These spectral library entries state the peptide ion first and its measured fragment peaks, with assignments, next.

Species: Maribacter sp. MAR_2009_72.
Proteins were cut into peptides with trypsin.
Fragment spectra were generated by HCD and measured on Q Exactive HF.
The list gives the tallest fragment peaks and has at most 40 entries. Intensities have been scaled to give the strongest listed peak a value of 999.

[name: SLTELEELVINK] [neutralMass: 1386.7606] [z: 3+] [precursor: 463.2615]
Product m/z & Rel. Int. & assignment \\
173.1283 & 999 & a(2) \\
261.1557 & 689 & y(2) \\
374.2407 & 656 & y(3) \\
129.1023 & 634 & y(1)-18 \\
102.0552 & 553 & immonium E \\
136.0754 & 537 &  \\
473.3083 & 448 & y(4) \\
120.0810 & 440 &  \\
147.1128 & 378 & y(1) \\
201.1237 & 348 & b(2) \\
231.0982 & 272 & internal TE \\
175.1190 & 262 &  \\
130.0866 & 223 & y(1)-17 \\
413.2028 & 208 & b(4)-18 \\
586.3912 & 203 & y(5) \\
243.1356 & 202 & internal EL \\
715.4304 & 178 & y(6) \\
185.1651 & 176 & internal LV-28 \\
203.1028 & 171 & internal TE-28 \\
158.0959 & 147 &  \\
215.1396 & 145 & internal LT \\
197.1286 & 144 & internal LT-18 \\
431.2116 & 140 & b(4) \\
213.1605 & 138 & internal LV \\
110.0717 & 135 &  \\
244.1286 & 130 & y(2)-17 \\
372.1775 & 129 & internal ELE \\
637.3101 & 118 &  \\
226.1182 & 114 &  \\
284.1619 & 113 & b(3)-18 \\
228.1350 & 111 & internal IN \\
526.2888 & 106 & b(5)-18 \\
130.0505 & 100 &  \\
544.2964 & 100 & b(5) \\
344.1862 & 96 &  \\
213.0882 & 95 & internal TE-18 \\
304.1062 & 95 &  \\
187.1437 & 92 & internal LT-28 \\
186.0867 & 80 &  \\
631.7833 & 79 &  \\
Match probability: 99%